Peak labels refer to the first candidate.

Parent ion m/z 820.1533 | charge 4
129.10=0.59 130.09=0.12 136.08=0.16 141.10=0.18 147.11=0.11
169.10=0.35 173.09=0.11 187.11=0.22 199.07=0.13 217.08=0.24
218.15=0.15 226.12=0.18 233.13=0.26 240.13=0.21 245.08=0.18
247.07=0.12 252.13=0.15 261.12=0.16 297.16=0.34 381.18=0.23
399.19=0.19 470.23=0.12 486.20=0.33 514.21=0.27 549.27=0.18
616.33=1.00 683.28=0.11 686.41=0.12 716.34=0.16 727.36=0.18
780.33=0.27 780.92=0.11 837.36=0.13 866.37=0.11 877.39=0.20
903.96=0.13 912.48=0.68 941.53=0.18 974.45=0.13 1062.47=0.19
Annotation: 147.11 [y1+]; 218.15 [y2+]; 616.33 [y6+]; 912.48 [y9+]; 686.41 [b6+]; 941.53 [b9+]; 780.92 [b16++]; 903.96 [b18++]; 129.10 [y1-H2O+]; 130.09 [y1-NH3+]; 727.36 [y7-NH3+]; 240.13 [b2-NH3+]; 252.13 [int PPG]; 297.16 [int PAQ]; 381.18 [int PPGE]; 399.19 [int PTAE]; 470.23 [int PTAEA]; 486.20 [int PAAMD]; 549.27 [int PPGEPA]
Match: KQSLTKPASPPGEPAAMDVDTDEPAQPTAEAK (confidence 0.90)
Mods: none
Molecular formula: C139H225N37O52S
Theoretical neutral mass: 3276.5820 Da
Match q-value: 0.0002
Protein: Hpc2-related domain-containing protein (ALT_2159, A0AAN4T868)
Protein positions: 440-471
Stretches of unproven order: K1-K6, P7-S9, P10-A16, M17-D18, V19-E23, P24-Q26, P27-E30

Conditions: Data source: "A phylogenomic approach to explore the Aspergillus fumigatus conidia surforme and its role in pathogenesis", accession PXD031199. Sample conditions: material: conidial surface peptides (trypsin shaving); medium: potato dextrose agar. Cleavage enzyme: trypsin. Measured on Q Exactive HF.